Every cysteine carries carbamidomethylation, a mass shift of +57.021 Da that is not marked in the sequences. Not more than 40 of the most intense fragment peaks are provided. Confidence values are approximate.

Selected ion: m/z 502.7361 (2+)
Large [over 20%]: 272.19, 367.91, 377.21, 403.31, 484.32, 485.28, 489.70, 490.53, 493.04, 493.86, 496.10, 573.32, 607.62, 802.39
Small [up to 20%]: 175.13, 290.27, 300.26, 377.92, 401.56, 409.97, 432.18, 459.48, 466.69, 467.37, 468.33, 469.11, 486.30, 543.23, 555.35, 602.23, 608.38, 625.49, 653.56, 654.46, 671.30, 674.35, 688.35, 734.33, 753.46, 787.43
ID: SDNDGLIDR, confident, 99%
Modifications: none; Explained intensity: 28%; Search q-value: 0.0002; Order taken from the database: G5-L6, D8-R9
Fragment matches: 175.13 (y1 or a2), 272.19 (y2-H2O), 290.27 (y2), 403.31 (y3), 432.18 (b4), 459.48 (y8++), 493.86 (p-H2O++), 555.35 (y5-H2O), 573.32 (y5), 602.23 (b6), 688.35 (y6), 802.39 (y7)

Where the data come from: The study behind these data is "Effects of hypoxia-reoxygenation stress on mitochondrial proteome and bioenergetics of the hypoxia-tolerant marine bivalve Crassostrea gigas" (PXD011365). Sample species: Magallana gigas. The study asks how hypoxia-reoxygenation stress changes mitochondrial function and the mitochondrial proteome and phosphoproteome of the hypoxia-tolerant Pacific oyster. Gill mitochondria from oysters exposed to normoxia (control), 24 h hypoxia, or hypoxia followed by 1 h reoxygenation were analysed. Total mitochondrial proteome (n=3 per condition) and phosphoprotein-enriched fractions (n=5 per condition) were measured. The digesting enzyme was trypsin. Low-resolution MS/MS; allow 0.5 m/z on fragment masses.